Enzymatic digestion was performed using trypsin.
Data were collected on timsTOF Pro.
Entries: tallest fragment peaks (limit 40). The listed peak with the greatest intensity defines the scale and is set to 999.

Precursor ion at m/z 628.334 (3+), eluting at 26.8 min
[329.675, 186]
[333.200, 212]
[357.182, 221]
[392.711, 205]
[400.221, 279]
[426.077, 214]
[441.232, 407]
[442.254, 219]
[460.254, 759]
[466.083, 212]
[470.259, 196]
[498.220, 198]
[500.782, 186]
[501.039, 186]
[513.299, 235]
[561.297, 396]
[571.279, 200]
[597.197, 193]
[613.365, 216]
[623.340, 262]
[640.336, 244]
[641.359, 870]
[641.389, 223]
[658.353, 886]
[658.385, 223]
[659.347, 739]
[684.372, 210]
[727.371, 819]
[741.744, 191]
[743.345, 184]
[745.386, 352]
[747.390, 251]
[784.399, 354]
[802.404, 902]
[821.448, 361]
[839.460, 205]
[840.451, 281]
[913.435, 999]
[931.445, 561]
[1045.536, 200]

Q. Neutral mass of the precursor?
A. Neutral mass: 1881.980 Da; formula: (m/z − 1.00728) × 3.

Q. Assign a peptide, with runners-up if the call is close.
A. AKEAIQPTLEGSPTGGQAK
ID confidence: 99%

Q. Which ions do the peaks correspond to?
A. 329.68 -> y7 2+ | 400.22 -> b4 | 441.23 -> int PTLE | 460.25 -> y5 | 513.30 -> b5 | 561.30 -> y6 | 613.37 -> a6 | 623.34 -> b6-H2O | 640.34 -> y7-H2O | 641.36 -> b6 | 658.35 -> y7 | 727.37 -> y8-H2O | 745.39 -> y8 | 784.40 -> y9-H2O | 802.40 -> y9 | 821.45 -> b8-H2O | 839.46 -> b8 | 913.44 -> y10-H2O | 931.45 -> y10

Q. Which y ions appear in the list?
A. y5, y6, y7, y8, y9 and y10.

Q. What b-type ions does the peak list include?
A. b4, b5, b6 and b8.

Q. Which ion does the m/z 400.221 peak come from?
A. m/z 400.221 is assigned as b4, that is, the first 4 residues (AKEA), charge 1+.